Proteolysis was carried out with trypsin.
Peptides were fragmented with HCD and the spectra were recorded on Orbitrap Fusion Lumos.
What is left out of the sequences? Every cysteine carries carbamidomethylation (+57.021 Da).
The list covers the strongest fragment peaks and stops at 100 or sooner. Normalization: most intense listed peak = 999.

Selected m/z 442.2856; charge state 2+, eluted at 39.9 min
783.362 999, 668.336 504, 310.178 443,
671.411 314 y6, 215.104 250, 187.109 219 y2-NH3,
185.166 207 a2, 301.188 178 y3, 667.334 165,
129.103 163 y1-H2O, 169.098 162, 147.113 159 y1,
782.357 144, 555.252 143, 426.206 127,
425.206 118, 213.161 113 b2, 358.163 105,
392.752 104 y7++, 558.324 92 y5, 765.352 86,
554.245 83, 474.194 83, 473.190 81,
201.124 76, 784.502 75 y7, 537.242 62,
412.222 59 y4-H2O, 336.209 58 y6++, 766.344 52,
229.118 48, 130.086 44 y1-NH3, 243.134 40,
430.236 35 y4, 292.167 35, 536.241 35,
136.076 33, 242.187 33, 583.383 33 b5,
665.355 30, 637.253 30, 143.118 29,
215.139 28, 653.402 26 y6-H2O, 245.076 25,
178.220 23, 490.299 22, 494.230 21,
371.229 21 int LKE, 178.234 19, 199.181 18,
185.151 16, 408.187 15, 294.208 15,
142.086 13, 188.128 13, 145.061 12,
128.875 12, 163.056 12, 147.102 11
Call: VLLKEPGK
Posterior probability: 99%
Modifications: none
Calculated mass: 882.5539 Da
Error: +3.2 ppm
Intensity explained: 31%
Cleavages seen: 6 of 7
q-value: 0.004
Residues whose order the peaks leave open: P6-G7